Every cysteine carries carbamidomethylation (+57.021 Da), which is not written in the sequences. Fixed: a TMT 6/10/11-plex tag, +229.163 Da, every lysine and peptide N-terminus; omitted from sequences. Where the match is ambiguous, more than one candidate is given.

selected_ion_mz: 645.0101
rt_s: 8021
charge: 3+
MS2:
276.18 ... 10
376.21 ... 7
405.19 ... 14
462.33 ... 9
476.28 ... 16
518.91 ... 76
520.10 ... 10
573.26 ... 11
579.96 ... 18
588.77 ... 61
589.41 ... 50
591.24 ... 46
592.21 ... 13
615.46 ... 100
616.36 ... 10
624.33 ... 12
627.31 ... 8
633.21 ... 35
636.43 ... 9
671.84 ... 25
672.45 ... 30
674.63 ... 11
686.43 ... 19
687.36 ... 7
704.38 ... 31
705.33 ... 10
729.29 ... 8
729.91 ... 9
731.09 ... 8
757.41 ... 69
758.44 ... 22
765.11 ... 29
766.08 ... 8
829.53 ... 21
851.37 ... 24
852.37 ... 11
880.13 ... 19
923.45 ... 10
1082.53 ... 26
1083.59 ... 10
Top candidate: VVEEAPS(fo)IFLDAETR - 85%
Formula: C83[13C]4H138N19[15N]O29
Calculated monoisotopic mass: 1932.0043 Da
Precursor mass error: +2.1 ppm
Explained intensity: 68%
Organism: Homo sapiens
Residues whose order the peaks leave open: V1-E4, P6-I8
Explained peaks: 615.46 b(9)²⁺ | 757.41 b(5) | 588.77 y(10)²⁺ | 591.24 y(5) | 704.38 y(6) | 765.11 b(12)²⁺ | 1082.53 b(8) | 671.84 b(10)²⁺ | 851.37 y(7) | 758.44 b(5) isotope | 829.53 b(13)²⁺ | 686.43 b(4) | 880.13 b(14)²⁺ | 579.96 y(10)-H2O²⁺ | 476.28 y(4) | 405.19 y(3) | 592.21 y(5) isotope | 624.33 y(11)²⁺ | 573.26 y(5)-H2O | 852.37 y(7) isotope | 1083.59 b(8) isotope | 705.33 y(6) isotope | 276.18 y(2) | 729.29 b(11)²⁺

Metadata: Source organism: Homo sapiens. OCI-AML3 cells treated with inhibitors and metabolically labelled with 17-octadecynoic acid (17-ODYA); click-chemistry enrichment of palmitoylated proteins, digestion, likely isobaric multiplexing; Orbitrap Fusion/Fusion Lumos LC-MS/MS. The enzyme used for digestion was trypsin. MS2 fragmentation method: CID. Fragment m/z values are accurate only to about 0.5.